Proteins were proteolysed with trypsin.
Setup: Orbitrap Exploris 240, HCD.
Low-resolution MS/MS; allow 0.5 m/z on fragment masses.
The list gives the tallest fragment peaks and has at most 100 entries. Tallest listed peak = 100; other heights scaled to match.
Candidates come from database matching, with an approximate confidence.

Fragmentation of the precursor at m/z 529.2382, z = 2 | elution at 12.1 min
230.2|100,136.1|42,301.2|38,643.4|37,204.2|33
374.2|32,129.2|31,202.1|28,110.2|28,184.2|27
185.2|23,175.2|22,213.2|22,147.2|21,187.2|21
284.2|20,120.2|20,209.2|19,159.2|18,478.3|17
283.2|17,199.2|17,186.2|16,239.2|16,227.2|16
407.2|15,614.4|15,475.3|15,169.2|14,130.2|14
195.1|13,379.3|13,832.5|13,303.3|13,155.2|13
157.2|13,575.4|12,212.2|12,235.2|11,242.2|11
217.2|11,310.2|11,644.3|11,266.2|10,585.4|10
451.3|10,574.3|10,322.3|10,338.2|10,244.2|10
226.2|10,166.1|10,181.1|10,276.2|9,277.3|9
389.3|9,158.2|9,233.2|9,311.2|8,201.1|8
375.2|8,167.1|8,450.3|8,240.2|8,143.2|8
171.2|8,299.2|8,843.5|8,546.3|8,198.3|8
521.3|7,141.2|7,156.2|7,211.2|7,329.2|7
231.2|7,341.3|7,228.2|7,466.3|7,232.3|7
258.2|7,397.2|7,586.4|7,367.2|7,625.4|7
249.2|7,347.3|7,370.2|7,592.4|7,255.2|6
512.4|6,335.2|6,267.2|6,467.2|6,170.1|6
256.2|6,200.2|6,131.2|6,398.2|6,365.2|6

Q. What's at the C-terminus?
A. Residue: phenylalanine (F).

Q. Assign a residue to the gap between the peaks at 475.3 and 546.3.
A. Observed difference: 71.0. Matching residue: alanine (A). Residue mass: 71.0.

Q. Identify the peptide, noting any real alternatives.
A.
1. NDANPATHAF 0.99

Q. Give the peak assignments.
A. H immonium = 110.2; F immonium = 120.2; y1 = 166.1; a2 = 202.1; b2-H2O = 212.2; b2-NH3 = 213.2; b2 = 230.2; b3-H2O = 283.2; b3-NH3 = 284.2; b3 = 301.2; y6^2 = 322.3; y3 = 374.2; y3+i = 375.2; y7^2 = 379.3; b4-H2O = 397.2; y4 = 475.3; b5 = 512.4; y5 = 546.3; y6-H2O = 625.4; y6 = 643.4; y6+i = 644.3

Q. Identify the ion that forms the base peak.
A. The peak at m/z 230.2 comes from b2, that is, the first 2 residues (ND), charge 1+.